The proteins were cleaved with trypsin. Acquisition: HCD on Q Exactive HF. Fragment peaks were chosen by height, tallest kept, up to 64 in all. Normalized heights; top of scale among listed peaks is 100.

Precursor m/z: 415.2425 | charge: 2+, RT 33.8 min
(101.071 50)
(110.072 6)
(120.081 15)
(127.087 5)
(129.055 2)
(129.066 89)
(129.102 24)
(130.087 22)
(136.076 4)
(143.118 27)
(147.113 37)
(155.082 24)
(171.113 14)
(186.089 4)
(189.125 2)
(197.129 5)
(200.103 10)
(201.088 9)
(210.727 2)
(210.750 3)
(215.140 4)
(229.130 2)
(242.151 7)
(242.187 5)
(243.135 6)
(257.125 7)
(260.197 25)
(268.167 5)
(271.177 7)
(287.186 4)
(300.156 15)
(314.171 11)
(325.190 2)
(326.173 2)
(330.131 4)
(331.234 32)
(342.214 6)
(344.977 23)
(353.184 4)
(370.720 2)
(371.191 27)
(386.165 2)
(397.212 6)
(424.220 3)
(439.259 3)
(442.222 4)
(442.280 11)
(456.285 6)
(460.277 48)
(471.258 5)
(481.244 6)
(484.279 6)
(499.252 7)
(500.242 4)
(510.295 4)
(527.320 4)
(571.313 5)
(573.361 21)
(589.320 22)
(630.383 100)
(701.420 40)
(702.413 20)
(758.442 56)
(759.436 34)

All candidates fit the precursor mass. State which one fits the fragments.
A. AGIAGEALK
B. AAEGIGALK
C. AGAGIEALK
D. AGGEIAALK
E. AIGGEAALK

C; AGAGIEALK. b and y ion matches: 9 for A, 6 for B, 13 for C, 8 for D and 6 for E.

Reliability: near certain, 99%
Peak identities:
| m/z | ion |
|---|---|
| 101.071 | a2 |
| 129.066 | b2 |
| 129.102 | y1-H2O |
| 130.087 | y1-NH3 |
| 143.118 | internal GI-CO |
| 147.113 | y1 |
| 171.113 | internal GI |
| 186.089 | internal GAG |
| 200.103 | b3 |
| 201.088 | internal EA |
| 215.140 | internal IE-CO |
| 229.130 | a4 |
| 242.151 | internal AGI |
| 242.187 | y2-H2O |
| 243.135 | internal IE |
| 257.125 | b4 |
| 260.197 | y2 |
| 287.186 | y5++ |
| 300.156 | internal GIE |
| 314.171 | internal IEA |
| 331.234 | y3 |
| 370.720 | y8-H2O++ |
| 371.191 | internal AGIE |
| 460.277 | y4 |
| 471.258 | a6 |
| 481.244 | b6-H2O |
| 499.252 | b6 |
| 573.361 | y5 |
| 630.383 | y6 |
| 701.420 | y7 |
| 758.442 | y8 |